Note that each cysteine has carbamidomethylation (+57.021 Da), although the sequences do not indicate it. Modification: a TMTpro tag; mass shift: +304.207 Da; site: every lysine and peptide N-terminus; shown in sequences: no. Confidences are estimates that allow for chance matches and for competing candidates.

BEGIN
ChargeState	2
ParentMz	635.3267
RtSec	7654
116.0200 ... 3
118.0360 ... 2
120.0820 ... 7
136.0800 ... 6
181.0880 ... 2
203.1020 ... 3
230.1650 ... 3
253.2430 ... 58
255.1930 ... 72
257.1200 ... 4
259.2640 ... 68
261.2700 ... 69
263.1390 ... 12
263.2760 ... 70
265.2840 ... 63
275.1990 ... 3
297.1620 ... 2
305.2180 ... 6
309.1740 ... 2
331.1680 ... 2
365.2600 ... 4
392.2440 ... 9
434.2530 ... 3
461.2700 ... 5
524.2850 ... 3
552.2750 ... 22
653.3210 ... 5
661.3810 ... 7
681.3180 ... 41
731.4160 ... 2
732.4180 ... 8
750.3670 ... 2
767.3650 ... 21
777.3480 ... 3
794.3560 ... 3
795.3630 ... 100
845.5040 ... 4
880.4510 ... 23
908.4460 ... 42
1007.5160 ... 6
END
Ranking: {"SCENLVPF": "98%"}
Modified residues: only the fixed ones
Calculated monoisotopic mass: 1268.6396 Da
Precursor mass error: -0.6 ppm
Intensity explained: 38%
Bonds covered: 6 of 7
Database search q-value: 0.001
Protein match: Aminoacyl tRNA synthase complex-interacting multifunctional protein 2 (AIMP2, Q9WVM7)
Neutral mass: 1268.639 Da
Termini: one end was not made by the enzyme
Fragment assignments:
263.1390: y2
392.2440: b1
552.2750: b2
681.3180: b3
795.3630: b4
908.4460: b5
1007.5160: b6
777.3480: b4-H2O
524.2850: a2
653.3210: a3
767.3650: a4
880.4510: a5
120.0820: imm F

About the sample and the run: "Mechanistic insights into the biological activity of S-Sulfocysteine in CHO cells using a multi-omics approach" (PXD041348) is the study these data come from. The sample originates from Cricetulus griseus. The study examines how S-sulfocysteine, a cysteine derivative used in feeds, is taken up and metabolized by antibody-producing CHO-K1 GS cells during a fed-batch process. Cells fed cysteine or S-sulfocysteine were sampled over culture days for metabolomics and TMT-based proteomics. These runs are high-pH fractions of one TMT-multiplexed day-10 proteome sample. Sample details: run type: fraction series; strain: CHO-K1 GS; material: cells; extract: tryptic peptides, high pH reversed-phase fraction; fraction: fraction 2. Peptides were generated by digestion with trypsin. Spectrometer: timsTOF Pro.